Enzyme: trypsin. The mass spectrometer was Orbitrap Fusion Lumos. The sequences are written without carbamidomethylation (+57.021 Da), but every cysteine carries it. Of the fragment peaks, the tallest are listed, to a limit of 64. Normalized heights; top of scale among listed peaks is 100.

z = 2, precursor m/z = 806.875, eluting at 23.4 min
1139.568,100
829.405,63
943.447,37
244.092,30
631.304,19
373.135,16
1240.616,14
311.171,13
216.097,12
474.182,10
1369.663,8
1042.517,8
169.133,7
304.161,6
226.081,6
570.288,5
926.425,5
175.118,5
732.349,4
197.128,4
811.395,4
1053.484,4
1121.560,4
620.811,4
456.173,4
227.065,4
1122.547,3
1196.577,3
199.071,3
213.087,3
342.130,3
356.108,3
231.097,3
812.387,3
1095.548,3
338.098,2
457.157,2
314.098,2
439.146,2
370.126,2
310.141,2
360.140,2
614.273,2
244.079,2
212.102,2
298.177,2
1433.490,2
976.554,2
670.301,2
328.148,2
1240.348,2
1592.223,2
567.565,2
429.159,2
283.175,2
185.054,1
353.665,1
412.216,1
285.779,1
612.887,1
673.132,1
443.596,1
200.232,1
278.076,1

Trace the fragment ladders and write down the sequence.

The neutral mass of the precursor (m/z 806.875, 2+) is 1611.735 Da.

y fragments, read from the C-terminus, starting with one water and one proton (19.018):
y1 175.118: +156.100 = R
y2 304.161: +129.043 = E
y? 631.304: +327.143 = an open gap
y? 732.349: +101.045 = T
y? 829.405: +97.056 = P
y? 943.447: +114.042 = N
y? 1042.517: +99.070 = V
y? 1139.568: +97.051 = P
y? 1240.616: +101.048 = T
y? 1369.663: +129.047 = E
Mass difference, last y ion to MH+: 243.08 = a gap that could be D + Q, or E + N

b-ion series, N-terminus onward, starting at 1.007 (a proton):
b2 244.092: +243.085 = a gap that could be D + Q, or E + N, or G + W
b3 373.135: +129.043 = E
b4 474.182: +101.047 = T
b6 670.301: +196.119 = a gap that could be P + V

These steps get as far as [gap 243.085]ETPVNPT[gap 327.143]ER, leaving the gaps open.

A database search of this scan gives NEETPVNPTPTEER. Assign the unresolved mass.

The gap of 243.085 is NE, calculated 243.086.
The gap of 327.143 is PTE, calculated 327.143.
Peptide mass: 1611.738 Da (calculated).

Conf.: near certain
Assigned peaks:
1139.568	y10
829.405	y7
943.447	y8
244.092	b2
631.304	y5
373.135	b3
1240.616	y11
311.171	internal PVN
216.097	a2
474.182	b4
1369.663	y12
1042.517	y9
169.133	internal PV-28
304.161	y2
226.081	b2-18
570.288	y10^2
926.425	y8-17
175.118	y1
732.349	y6
197.128	internal PV
811.395	y7-18
1121.560	y10-18
620.811	y11^2
456.173	b4-18
227.065	b2-17
1122.547	y10-17
213.087	internal ET-18
342.130	internal EET-18
356.108	b3-17
231.097	internal ET
457.157	b4-17
310.141	internal ETP-18
360.140	internal EET
614.273	y5-17
212.102	internal NP
298.177	internal TPV
670.301	b6
328.148	internal ETP
412.216	internal TPVN